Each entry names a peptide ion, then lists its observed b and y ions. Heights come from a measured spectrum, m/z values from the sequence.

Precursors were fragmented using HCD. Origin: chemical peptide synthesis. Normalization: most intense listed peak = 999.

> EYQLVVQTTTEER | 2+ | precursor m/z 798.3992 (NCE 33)
m/z = 963.474; int = 999; id = y8
m/z = 1062.543; int = 583; id = y9
m/z = 1062.547; int = 583; id = b9
m/z = 864.406; int = 442; id = y7
m/z = 421.172; int = 385; id = b3
m/z = 1175.627; int = 315; id = y10
m/z = 736.347; int = 216; id = y6
m/z = 175.119; int = 199; id = y1
m/z = 534.252; int = 189; id = y4
m/z = 534.256; int = 189; id = b4
m/z = 304.162; int = 107; id = y2
m/z = 635.299; int = 99; id = y5
m/z = 293.113; int = 89; id = b2
m/z = 433.204; int = 60; id = y3
m/z = 633.324; int = 54; id = b5
m/z = 1303.685; int = 47; id = y11

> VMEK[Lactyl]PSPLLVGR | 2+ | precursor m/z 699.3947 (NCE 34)
m/z = 838.515; int = 999; id = y8
m/z = 1167.673; int = 127; id = y10
m/z = 231.116; int = 105; id = b2
m/z = 1038.631; int = 84; id = y9
m/z = 654.430; int = 75; id = y6
m/z = 741.462; int = 53; id = y7
m/z = 175.119; int = 45; id = y1
m/z = 232.140; int = 43; id = y2
m/z = 360.159; int = 35; id = b3
m/z = 331.209; int = 34; id = y3
m/z = 560.275; int = 26; id = b4
m/z = 519.819; int = 24; id = y9^2+
m/z = 444.293; int = 21; id = y4
m/z = 419.761; int = 21; id = y8^2+
m/z = 327.719; int = 17; id = y6^2+
m/z = 1298.714; int = 9; id = y11
m/z = 557.377; int = 8; id = y5
m/z = 371.235; int = 8; id = y7^2+

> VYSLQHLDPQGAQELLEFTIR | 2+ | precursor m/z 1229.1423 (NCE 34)
m/z = 1501.801; int = 999; id = y13
m/z = 956.484; int = 333; id = b8
m/z = 728.373; int = 280; id = b6
m/z = 1616.828; int = 253; id = y14
m/z = 175.119; int = 222; id = y1
m/z = 1729.912; int = 144; id = y15
m/z = 933.989; int = 131; id = y16^2+
m/z = 841.457; int = 130; id = b7
m/z = 263.139; int = 123; id = b2
m/z = 350.171; int = 118; id = b3
m/z = 1276.690; int = 112; id = y11
m/z = 891.530; int = 100; id = y7
m/z = 1148.631; int = 80; id = y9
m/z = 536.319; int = 69; id = y4
m/z = 288.203; int = 63; id = y2

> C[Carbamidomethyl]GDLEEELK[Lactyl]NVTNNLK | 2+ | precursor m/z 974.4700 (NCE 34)
m/z = 589.330; int = 999; id = y5
m/z = 802.442; int = 859; id = y7
m/z = 1002.558; int = 646; id = y8
m/z = 488.283; int = 465; id = y4
m/z = 1115.642; int = 427; id = y9
m/z = 1373.727; int = 399; id = y11
m/z = 688.399; int = 360; id = y6
m/z = 1244.684; int = 335; id = y10
m/z = 374.240; int = 300; id = y3
m/z = 1502.770; int = 252; id = y12
m/z = 147.113; int = 223; id = y1
m/z = 260.197; int = 191; id = y2
m/z = 1615.854; int = 40; id = y13

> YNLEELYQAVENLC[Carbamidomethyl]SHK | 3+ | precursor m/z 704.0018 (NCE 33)
m/z = 278.114; int = 999; id = b2
m/z = 1057.510; int = 870; id = y9
m/z = 887.404; int = 790; id = y7
m/z = 986.472; int = 615; id = y8
m/z = 758.361; int = 406; id = y6
m/z = 531.234; int = 331; id = y4
m/z = 1185.568; int = 317; id = y10
m/z = 1348.631; int = 293; id = y11
m/z = 371.204; int = 226; id = y3
m/z = 644.318; int = 170; id = y5
m/z = 391.198; int = 142; id = b3
m/z = 284.172; int = 140; id = y2
m/z = 762.367; int = 129; id = b6
m/z = 1461.715; int = 114; id = y12
m/z = 674.819; int = 99; id = y11^2+
m/z = 147.113; int = 93; id = y1
m/z = 649.283; int = 64; id = b5
m/z = 520.240; int = 54; id = b4
m/z = 925.430; int = 54; id = b7
m/z = 795.883; int = 48; id = y13^2+
m/z = 731.361; int = 46; id = y12^2+
m/z = 593.288; int = 44; id = y10^2+
m/z = 916.946; int = 32; id = y15^2+
m/z = 444.206; int = 29; id = y7^2+
m/z = 529.258; int = 27; id = y9^2+
m/z = 1590.758; int = 25; id = y13
m/z = 493.740; int = 25; id = y8^2+
m/z = 1124.526; int = 20; id = b9

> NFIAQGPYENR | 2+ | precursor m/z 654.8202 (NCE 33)
m/z = 934.438; int = 999; id = y8
m/z = 735.342; int = 539; id = y6
m/z = 262.119; int = 434; id = b2
m/z = 1047.522; int = 403; id = y9
m/z = 375.203; int = 357; id = b3
m/z = 863.401; int = 312; id = y7
m/z = 678.321; int = 178; id = y5
m/z = 175.119; int = 108; id = y1
m/z = 289.162; int = 105; id = y2
m/z = 418.204; int = 38; id = y3
m/z = 446.240; int = 35; id = b4
m/z = 339.664; int = 16; id = y5^2+
m/z = 581.268; int = 12; id = y4
m/z = 631.320; int = 8; id = b6
m/z = 1194.590; int = 7; id = y10
m/z = 432.204; int = 5; id = y7^2+

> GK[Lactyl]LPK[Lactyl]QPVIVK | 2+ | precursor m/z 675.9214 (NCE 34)
m/z = 258.145; int = 999; id = b2
m/z = 980.614; int = 883; id = y8
m/z = 490.811; int = 370; id = y8^2+
m/z = 555.386; int = 313; id = y5
m/z = 371.229; int = 188; id = b3
m/z = 1093.698; int = 175; id = y9
m/z = 147.113; int = 100; id = y1
m/z = 246.181; int = 85; id = y2
m/z = 883.561; int = 66; id = y7
m/z = 547.353; int = 64; id = y9^2+
m/z = 359.265; int = 51; id = y3
m/z = 683.445; int = 51; id = y6
m/z = 342.226; int = 12; id = y6^2+
m/z = 796.456; int = 9; id = b6
m/z = 992.578; int = 8; id = b8

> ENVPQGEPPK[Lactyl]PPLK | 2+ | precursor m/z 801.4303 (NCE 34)
m/z = 848.524; int = 999; id = y7
m/z = 454.302; int = 668; id = y4
m/z = 244.093; int = 639; id = b2
m/z = 147.113; int = 437; id = y1
m/z = 343.161; int = 170; id = b3
m/z = 1034.588; int = 169; id = y9
m/z = 1259.699; int = 139; id = y11
m/z = 260.197; int = 105; id = y2
m/z = 751.471; int = 99; id = y6
m/z = 357.250; int = 99; id = y3